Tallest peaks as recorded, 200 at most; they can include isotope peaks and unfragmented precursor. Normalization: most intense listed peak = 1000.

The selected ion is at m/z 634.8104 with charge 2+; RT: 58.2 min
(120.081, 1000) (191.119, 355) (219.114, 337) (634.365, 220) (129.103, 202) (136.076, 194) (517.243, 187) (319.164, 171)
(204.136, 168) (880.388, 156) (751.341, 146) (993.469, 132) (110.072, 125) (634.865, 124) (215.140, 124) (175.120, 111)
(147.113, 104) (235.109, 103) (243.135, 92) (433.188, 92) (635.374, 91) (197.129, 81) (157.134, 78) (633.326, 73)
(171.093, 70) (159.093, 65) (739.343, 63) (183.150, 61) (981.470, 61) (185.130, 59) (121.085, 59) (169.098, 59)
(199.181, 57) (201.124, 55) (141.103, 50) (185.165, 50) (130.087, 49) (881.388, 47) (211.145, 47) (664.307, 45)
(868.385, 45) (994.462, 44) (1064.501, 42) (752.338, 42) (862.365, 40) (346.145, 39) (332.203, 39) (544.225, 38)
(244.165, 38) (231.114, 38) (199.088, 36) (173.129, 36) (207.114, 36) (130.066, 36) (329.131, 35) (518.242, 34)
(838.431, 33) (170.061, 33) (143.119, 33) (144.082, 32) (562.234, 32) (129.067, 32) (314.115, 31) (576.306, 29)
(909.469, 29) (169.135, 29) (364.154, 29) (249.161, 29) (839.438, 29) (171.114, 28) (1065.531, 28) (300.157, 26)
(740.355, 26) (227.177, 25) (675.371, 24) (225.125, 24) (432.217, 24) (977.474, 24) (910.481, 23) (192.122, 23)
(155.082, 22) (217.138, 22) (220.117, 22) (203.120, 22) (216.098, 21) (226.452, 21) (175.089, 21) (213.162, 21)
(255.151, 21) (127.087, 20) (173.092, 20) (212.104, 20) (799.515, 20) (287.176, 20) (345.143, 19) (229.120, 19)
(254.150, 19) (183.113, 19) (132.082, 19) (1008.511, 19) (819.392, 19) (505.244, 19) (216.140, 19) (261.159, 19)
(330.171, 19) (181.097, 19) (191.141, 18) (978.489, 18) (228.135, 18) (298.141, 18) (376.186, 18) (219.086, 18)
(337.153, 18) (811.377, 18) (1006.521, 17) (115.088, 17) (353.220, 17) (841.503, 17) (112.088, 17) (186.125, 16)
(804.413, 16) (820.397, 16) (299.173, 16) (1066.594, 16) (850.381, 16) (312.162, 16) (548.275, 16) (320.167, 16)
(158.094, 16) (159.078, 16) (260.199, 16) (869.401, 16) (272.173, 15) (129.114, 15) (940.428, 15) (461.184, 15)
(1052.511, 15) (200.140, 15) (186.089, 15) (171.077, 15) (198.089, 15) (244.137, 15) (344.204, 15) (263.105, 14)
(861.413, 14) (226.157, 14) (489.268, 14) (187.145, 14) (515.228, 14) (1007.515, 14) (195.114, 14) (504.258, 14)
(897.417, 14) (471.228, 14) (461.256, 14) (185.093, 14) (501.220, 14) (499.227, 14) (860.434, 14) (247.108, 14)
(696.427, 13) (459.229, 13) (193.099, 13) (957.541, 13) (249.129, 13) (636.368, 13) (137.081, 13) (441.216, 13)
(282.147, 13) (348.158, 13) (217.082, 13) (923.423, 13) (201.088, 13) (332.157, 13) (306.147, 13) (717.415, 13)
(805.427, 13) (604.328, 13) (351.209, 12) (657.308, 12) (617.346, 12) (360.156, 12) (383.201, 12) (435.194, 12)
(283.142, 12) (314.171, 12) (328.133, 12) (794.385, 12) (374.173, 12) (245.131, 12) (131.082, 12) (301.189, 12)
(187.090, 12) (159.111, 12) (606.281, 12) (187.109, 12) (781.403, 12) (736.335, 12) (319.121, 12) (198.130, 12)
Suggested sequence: DFPAYVSLGN[Deamidated]GK - 85%
PTMs: deamidation on N10
Elemental formula: C58H85N13O19
Monoisotopic mass: 1267.6085 Da
Intensity explained: 27%
Interpreted peaks:
ion	m/z
Imm-F	120.081
Imm-F 13C	121.085
y1-H2O	129.103
y1-NH3	130.087
Imm-Y	136.076
Imm-Y 13C	137.081
y1	147.113
y2-H2O	186.125
y2-NH3	187.109
y2	204.136
a2	235.109
b2	263.105
y3	319.164
y3 13C	320.167
a3	332.157
b3	360.156
y4	376.186
y5	489.268
y6	576.306
y7	675.371
y8	838.431
y8 13C	839.438
y9	909.469
y10	1006.521

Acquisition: Enzyme used for proteolysis: trypsin. The method of fragmentation was HCD.